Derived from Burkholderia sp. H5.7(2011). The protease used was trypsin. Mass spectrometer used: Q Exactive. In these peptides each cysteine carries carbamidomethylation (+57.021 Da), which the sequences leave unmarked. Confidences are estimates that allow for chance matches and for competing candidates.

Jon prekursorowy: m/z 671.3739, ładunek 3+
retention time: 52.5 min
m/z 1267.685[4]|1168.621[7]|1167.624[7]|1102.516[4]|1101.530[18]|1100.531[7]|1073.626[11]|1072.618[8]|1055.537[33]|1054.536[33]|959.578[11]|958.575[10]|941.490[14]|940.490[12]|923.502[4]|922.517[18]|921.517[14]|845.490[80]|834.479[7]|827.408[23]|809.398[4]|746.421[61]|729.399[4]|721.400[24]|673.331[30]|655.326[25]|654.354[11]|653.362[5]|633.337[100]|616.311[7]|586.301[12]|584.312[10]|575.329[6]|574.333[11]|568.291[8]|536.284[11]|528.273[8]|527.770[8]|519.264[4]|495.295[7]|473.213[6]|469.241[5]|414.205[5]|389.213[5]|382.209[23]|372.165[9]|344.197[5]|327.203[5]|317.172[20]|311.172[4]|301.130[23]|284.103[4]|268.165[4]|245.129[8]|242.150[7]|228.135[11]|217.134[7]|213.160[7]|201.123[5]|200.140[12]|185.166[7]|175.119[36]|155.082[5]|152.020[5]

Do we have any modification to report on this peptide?
The answer is no.

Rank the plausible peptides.
YHATLSPGLNIVLPFVDR (99%)

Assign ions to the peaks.
633.337 (y5+) | 845.490 (y7+) | 746.421 (y6+) | 175.119 (y1+) | 1055.537 (b10+ iso1) | 1054.536 (b10+) | 673.331 (b6+) | 655.326 (b6-H2O+) | 827.408 (b8+) | 301.130 (b2+) | 382.209 (PGLN internal) | 317.172 (y5++) | 941.490 (b9+ iso1) | 940.490 (b9+) | 200.140 (LN-CO internal) | 586.301 (b5+) | 536.284 (y4+) | 228.135 (LN internal) | 959.578 (y8+ iso1) | 958.575 (y8+) | 584.312 (b11++) | 372.165 (b3+) | 528.273 (b10++ iso1) | 1072.618 (y9+) | 245.129 (PF internal) | 527.770 (b10++) | 568.291 (b5-H2O+) | 616.311 (y5-NH3+) | 185.166 (IV-CO internal) | 1168.621 (b11+ iso1) | 1167.624 (b11+) | 217.134 (PF-CO internal) | 495.295 (PGLNI internal) | 213.160 (IV internal) | 473.213 (b4+) | 327.203 (NIV internal) | 155.082 (PG internal) | 201.123 (LS internal) | 389.213 (y3+) | 414.205 (b8++) | 344.197 (PFV internal) | 729.399 (y6-NH3+) | 809.398 (b8-H2O+) | 268.165 (PGL internal)

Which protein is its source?
Stomatin 2 (WT26_13720, A0A1B4PSY3, Burkholderia cepacia), residues 39 to 56; the same sequence is also encoded elsewhere (other genes: 15).

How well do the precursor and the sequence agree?
Theory gives m/z 671.3703; the error is then +5.3 ppm.